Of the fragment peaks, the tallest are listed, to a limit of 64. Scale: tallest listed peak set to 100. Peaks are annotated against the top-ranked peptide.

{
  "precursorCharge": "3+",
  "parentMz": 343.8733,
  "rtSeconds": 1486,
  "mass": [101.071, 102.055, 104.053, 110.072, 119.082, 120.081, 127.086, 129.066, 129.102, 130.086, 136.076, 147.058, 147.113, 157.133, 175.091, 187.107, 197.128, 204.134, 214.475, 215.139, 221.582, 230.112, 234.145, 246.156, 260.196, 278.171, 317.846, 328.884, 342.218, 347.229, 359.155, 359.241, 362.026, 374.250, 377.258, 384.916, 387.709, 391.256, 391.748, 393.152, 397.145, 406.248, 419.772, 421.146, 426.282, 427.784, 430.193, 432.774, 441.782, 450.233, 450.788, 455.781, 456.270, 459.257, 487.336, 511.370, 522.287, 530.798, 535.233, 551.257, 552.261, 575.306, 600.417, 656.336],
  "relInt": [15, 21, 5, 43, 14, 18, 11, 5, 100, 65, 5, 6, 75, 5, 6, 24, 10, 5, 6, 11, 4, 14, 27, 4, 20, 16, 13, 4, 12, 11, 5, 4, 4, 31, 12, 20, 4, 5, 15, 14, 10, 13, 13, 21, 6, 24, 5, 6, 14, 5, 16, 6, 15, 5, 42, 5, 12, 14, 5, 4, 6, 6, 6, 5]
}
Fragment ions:
* 147.113 = y_1 +K
* 374.250 = y_3 +AR
* 487.336 = y_4 +L
* 600.417 = y_5 +I
* 230.112 = b_2 +TQ
* 359.155 = b_3 +E
* 430.193 = b_4 +A
* 129.102 = y_1-H2O
* 130.086 = y_1-NH3
* 391.748 = y_7-H2O^2
* 455.781 = y_8-H2O^2
* 456.270 = y_8-NH3^2
* 101.071 = Q immonium
* 102.055 = E immonium
Candidate sequences:
1. TQEAILARK	99%
PTMs: none
Calculated mass: 1028.5978 Da
Matched intensity: 43%
Cleavages seen: 6 of 8
Protein: Nesprin-1 (Syne1, Q6ZWR6)
Protein positions: 4664-4672
Neutral mass: 1028.598 Da

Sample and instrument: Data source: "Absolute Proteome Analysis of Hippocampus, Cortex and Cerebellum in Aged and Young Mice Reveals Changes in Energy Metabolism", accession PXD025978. organism=Mus musculus. The sample: strain: C57BL/10J; extract: SDS lysate, MED FASP LysC and trypsin digest. The proteins had been digested by trypsin. Instrument used: Q Exactive HF. Fragmentation used: HCD.